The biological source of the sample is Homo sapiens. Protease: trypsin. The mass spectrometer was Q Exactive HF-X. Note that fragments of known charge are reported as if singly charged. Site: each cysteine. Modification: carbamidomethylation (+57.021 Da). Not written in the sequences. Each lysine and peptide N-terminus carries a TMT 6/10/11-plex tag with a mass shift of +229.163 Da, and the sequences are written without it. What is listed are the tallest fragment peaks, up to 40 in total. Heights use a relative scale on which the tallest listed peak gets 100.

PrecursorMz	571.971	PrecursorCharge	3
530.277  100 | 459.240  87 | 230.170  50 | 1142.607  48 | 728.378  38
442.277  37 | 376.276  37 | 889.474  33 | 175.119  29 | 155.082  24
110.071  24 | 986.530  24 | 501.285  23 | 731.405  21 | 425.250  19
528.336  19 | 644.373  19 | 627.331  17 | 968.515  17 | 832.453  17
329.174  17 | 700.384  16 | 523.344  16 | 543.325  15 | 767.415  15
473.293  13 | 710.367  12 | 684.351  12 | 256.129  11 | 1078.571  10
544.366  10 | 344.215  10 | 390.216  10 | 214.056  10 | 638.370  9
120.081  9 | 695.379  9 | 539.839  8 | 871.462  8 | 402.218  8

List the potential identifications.
1) NDAPTPGTSTTPGLR	0.99

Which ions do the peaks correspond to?
175.12: y(1)
442.28: y(4)
543.33: y(5)
644.37: y(6)
731.41: y(7)
832.45: y(8)
889.47: y(9)
986.53: y(10)
344.22: b(1)
459.24: b(2)
530.28: b(3)
627.33: b(4)
728.38: b(5)
425.25: y(4)-NH3
871.46: y(9)-H2O
968.52: y(10)-H2O
710.37: b(5)-H2O
700.38: a(5)
155.08: int. PG
256.13: int. TPG
230.17: cleaved tag

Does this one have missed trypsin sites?
No, none.